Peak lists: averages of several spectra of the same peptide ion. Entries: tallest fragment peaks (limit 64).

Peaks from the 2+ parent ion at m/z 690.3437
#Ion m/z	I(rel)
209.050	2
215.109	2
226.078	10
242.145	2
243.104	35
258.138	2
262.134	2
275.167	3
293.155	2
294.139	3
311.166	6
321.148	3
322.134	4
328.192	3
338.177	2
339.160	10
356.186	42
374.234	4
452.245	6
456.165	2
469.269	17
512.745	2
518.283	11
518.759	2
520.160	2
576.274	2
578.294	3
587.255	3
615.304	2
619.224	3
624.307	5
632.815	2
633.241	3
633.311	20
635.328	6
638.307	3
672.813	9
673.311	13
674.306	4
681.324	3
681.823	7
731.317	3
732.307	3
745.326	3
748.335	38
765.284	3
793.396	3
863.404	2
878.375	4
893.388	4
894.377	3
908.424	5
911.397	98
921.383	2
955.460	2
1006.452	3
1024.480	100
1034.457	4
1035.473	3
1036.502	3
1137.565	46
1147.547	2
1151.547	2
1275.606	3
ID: NQIIYDDGSVQK (confidence 99%)
Modified residues: none
Residues the ladder does not order: N1-Q2, G8-S9, Q11-K12
Fragment matches: 275.167 is y2 +QK, 374.234 is y3 +V, 518.283 is y5 +GS, 633.311 is y6 +D, 748.335 is y7 +D, 911.397 is y8 +Y, 1024.480 is y9 +I, 512.745 is y9²⁺, 1137.565 is y10 +I, 243.104 is b2 +NQ, 356.186 is b3 +I, 469.269 is b4 +I, 258.138 is y2-NH3, 731.317 is y7-NH3, 893.388 is y8-H2O, 894.377 is y8-NH3, 624.307 is y11-H2O²⁺, 226.078 is b2-NH3, 338.177 is b3-H2O, 339.160 is b3-NH3, 452.245 is b4-NH3, 615.304 is b5-NH3, 215.109 is a2, 328.192 is a3, 681.324 is precursor-H2O²⁺, 681.823 is precursor-NH3²⁺, 242.145 is int. QI

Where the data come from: The sample analysed here came from Zea mays. Tandem mass spectra were obtained by CID.